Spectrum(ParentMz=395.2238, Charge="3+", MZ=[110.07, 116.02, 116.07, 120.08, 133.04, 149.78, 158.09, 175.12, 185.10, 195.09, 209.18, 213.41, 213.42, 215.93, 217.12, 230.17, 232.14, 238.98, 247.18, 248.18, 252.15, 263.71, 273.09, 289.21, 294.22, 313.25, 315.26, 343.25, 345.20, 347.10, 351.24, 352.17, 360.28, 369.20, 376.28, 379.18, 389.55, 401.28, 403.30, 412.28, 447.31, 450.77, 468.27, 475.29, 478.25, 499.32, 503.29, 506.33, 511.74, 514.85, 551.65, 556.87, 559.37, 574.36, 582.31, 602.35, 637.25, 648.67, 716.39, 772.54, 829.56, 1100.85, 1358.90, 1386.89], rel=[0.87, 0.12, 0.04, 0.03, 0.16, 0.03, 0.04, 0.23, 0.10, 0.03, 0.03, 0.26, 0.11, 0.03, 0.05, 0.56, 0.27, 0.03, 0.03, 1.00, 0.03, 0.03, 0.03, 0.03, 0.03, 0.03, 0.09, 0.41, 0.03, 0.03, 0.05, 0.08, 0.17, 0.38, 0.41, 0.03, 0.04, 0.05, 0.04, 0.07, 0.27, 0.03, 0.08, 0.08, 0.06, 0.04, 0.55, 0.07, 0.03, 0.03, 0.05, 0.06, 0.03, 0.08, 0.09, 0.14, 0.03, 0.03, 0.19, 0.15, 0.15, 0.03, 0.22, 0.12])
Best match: (tmt)-IC(cam)VNVHGR, 99%
Modifications: a TMT 6/10/11-plex tag on the N-terminus and carbamidomethylation on C2 | Chemical formula: C47[13C]4H87N16[15N]O13S | Theoretical neutral mass: 1182.6495 Da | Error: +0.1 ppm | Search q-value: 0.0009 | Order not shown by the fragments: none
Labelled peaks: y1 = 175.12, y2 = 232.14, y3 = 369.20, y3++ = 185.10, y4 = 468.27, y5 = 582.31, b1 = 343.25, b2 = 503.29, b3 = 602.35, b4 = 716.39, y1-NH3 = 158.09, y3-NH3 = 352.17, a1 = 315.26, a2 = 475.29, a3 = 574.36, precursor-NH3+++ = 389.55, int. HG = 195.09, immonium H = 110.07, immonium C(cam) = 133.04, intact tag = 230.17

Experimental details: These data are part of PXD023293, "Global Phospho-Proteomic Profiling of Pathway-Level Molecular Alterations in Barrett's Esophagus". Taxonomy: Homo sapiens. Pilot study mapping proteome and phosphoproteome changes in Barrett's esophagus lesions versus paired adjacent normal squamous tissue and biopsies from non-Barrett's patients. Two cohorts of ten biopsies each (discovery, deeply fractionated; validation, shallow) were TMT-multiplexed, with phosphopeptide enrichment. Sample details: material: esophageal biopsy; multiplexed: Barrett's esophagus, paired adjacent normal and non-Barrett's control biopsies. The enzyme used for digestion was trypsin. MS instrument: Q Exactive HF-X. The peak lists were processed by MaxQuant, which moves fragments of known charge to their 1+ m/z.